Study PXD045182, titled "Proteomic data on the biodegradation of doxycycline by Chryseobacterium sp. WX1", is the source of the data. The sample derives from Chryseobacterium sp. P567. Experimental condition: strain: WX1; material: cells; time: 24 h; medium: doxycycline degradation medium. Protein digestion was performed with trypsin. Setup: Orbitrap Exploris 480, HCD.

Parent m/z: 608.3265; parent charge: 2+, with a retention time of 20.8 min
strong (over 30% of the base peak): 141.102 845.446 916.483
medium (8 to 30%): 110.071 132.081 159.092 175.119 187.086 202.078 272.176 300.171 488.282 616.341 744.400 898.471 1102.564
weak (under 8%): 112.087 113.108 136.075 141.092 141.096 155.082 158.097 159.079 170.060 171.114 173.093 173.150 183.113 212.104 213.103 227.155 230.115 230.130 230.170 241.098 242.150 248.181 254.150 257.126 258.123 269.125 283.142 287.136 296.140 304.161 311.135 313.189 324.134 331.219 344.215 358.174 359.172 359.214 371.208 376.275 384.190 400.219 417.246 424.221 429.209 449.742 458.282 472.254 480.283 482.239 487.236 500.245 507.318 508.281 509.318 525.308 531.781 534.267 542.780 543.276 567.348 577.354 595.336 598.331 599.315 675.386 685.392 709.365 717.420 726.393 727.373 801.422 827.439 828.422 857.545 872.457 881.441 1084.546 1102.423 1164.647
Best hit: IWATQQAIER 0.99
Modified residues: none
Calculated monoisotopic mass: 1214.6408 Da
Cleavages seen: 9 of 9
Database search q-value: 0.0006
Observed mass: 1214.638 Da
Order not shown by the fragments: none
Peaks accounted for: 175.119 -> y1, 304.161 -> y2, 417.246 -> y3, 488.282 -> y4, 616.341 -> y5, 744.400 -> y6, 845.446 -> y7, 916.483 -> y8, 1102.564 -> y9, 300.171 -> b2, 371.208 -> b3, 472.254 -> b4, 287.136 -> y2-NH3, 400.219 -> y3-NH3, 598.331 -> y5-H2O, 726.393 -> y6-H2O, 727.373 -> y6-NH3, 827.439 -> y7-H2O, 828.422 -> y7-NH3, 898.471 -> y8-H2O, 449.742 -> y8-H2O 2+, 1084.546 -> y9-H2O, 542.780 -> y9-H2O 2+, 543.276 -> y9-NH3 2+, 272.176 -> a2, 155.082 -> AT-H2O internal, 173.093 -> AT internal, 212.104 -> TQ-H2O internal, 230.115 -> TQ internal, 230.130 -> WA-CO internal, 257.126 -> QQ internal, 258.123 -> WA internal, 313.189 -> QAI internal, 358.174 -> TQQ internal, 359.172 -> WAT internal, 429.209 -> ATQQ internal, 112.087 -> immonium R-NH3, 159.092 -> immonium W